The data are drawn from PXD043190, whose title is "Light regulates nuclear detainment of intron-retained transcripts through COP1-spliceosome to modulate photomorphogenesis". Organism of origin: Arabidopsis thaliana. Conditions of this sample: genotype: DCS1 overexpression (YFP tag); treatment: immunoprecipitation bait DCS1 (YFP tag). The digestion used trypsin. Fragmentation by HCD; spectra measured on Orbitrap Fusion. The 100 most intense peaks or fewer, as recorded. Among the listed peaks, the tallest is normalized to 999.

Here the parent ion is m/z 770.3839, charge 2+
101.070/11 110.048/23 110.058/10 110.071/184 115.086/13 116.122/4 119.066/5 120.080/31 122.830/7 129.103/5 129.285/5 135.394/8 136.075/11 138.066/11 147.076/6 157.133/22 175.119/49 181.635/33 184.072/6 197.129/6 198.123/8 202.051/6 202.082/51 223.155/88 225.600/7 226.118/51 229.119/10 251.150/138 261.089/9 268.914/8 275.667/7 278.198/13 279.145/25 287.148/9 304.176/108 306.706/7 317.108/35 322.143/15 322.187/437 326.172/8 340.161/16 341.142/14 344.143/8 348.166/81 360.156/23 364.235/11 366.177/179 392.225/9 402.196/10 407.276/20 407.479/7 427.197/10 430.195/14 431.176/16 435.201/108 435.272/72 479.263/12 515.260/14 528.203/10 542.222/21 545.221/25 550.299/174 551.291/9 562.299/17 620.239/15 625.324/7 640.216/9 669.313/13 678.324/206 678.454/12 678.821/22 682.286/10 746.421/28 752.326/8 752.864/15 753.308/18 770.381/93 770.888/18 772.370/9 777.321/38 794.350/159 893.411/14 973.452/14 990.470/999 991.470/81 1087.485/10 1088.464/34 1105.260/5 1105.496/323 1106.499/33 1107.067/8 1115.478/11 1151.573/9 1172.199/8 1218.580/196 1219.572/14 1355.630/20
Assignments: [(110.071, "H immonium"), (120.080, "F immonium"), (157.133, "a2"), (175.119, "y1"), (197.129, "internal PV"), (223.155, "internal IH-CO"), (229.119, "internal LD"), (251.150, "internal IH"), (261.089, "internal ME"), (304.176, "b3-H2O"), (322.187, "b3"), (326.172, "internal LDP"), (360.156, "internal PFD"), (364.235, "internal IHL"), (366.177, "internal HLD"), (407.276, "a4"), (435.201, "y3"), (435.272, "b4"), (479.263, "internal IHLD"), (550.299, "b5"), (620.239, "internal PFDME"), (669.313, "y11-H2O++"), (678.324, "y11++"), (678.821, "y11++ M+1"), (746.421, "b7"), (770.381, "precursor++"), (770.888, "precursor++ M+1"), (777.321, "y6-NH3"), (794.350, "y6"), (893.411, "y7"), (973.452, "y8-NH3"), (990.470, "y8"), (991.470, "y8 M+1"), (1087.485, "y9-H2O"), (1088.464, "y9-NH3"), (1105.496, "y9"), (1106.499, "y9 M+1"), (1218.580, "y10"), (1355.630, "y11")]
Match: AIHLDPVPFDMER, probability 99%
Modified residues: none | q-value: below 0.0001 | Measured neutral mass: 1538.753 Da